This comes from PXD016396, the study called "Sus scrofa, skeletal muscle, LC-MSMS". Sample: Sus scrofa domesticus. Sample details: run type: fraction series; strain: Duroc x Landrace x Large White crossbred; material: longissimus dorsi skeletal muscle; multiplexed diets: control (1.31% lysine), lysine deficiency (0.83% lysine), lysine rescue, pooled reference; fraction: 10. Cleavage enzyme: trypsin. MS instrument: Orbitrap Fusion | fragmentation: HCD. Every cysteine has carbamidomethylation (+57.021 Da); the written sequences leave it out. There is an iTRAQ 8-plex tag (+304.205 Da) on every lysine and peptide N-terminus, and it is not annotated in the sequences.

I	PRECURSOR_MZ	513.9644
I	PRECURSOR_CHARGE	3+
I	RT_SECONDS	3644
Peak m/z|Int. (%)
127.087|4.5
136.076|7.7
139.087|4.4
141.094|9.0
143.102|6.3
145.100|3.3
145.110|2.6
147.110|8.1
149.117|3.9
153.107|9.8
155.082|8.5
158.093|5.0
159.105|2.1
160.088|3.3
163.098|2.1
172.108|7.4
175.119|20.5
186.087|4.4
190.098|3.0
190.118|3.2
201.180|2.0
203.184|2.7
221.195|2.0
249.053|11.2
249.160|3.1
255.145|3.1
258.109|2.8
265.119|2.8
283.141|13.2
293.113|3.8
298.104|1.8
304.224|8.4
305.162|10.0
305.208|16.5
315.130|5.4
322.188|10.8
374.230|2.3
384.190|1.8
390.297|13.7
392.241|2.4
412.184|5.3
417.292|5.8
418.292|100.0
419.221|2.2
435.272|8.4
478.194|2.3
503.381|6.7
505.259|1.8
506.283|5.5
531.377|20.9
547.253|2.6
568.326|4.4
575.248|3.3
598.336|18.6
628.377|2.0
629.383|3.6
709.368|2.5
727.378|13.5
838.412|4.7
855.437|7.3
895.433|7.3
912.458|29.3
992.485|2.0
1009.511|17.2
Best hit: LIPGQEYIFR [very strong, 99%]
Mods: only the fixed ones | Molecular formula: C66[13C]7H114N17[15N]O18 | Mass error: -3.2 ppm | Bond coverage: 9 of 9 | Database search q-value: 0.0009 | Measured neutral mass: 1538.871 Da
What each peak is:
127.09 → int. PG-28
136.08 → imm Y
155.08 → int. PG
158.09 → y1-17
175.12 → y1
186.09 → int. GQ
258.11 → int. QE
265.12 → int. EY-28
283.14 → int. PGQ
293.11 → int. EY
305.16 → y2-17
315.13 → int. GQE
322.19 → y2
412.18 → int. PGQE
418.29 → b1
419.22 → y6-18(2+)
435.27 → y3
478.19 → int. GQEY
503.38 → a2
505.26 → y8(2+)
531.38 → b2
575.25 → int. PGQEY
598.34 → y4
709.37 → y5-18
727.38 → y5
838.41 → y6-17
855.44 → y6
895.43 → y7-17
912.46 → y7
992.49 → y8-17
1009.51 → y8